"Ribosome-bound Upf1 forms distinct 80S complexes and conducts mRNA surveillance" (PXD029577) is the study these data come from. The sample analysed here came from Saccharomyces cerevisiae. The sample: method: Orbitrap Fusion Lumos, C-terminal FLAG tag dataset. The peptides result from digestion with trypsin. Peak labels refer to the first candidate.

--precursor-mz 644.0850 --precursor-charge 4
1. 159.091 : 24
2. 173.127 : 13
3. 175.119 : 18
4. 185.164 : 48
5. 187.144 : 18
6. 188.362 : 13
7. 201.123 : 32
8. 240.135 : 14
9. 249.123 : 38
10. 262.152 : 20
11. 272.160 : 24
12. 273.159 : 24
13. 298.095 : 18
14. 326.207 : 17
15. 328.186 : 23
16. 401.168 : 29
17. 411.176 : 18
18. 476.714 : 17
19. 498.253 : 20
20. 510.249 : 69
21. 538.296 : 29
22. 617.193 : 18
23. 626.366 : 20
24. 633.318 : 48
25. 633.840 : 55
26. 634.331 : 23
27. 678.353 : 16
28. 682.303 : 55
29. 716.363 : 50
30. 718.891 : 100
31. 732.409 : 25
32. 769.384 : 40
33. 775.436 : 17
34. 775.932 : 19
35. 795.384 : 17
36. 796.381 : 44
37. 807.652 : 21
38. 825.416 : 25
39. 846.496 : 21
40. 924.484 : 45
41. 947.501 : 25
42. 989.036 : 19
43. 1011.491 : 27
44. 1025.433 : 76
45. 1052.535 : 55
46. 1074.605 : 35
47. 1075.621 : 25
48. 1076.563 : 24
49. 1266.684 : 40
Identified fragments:
y1 175.119
y2 262.152
int. GIT 272.160
b2 298.095
int. GLDD 401.168
b3 411.176
b4 510.249
y4 538.296
y10^2+ 633.840
y12^2+ 718.891
y13^2+ 775.436
y13^2+ iso1 775.932
y6 796.381
b15^2+ 825.416
y7 924.484
y8 1052.535
y10 1266.684
Peptide: HC(+57.02)LVNGLDDIGITLQKEEYISR (90%)
Modified residues: carbamidomethylation on C2 | Molecular formula: C111H181N31O37S | Bonds covered: 12 of 21 | Species: Saccharomyces cerevisiae | Precursor neutral mass: 2572.311 Da | Order not fixed by the main ion series: H1-C2, N5-D9, G11-I12, T13-L14, Y19-I20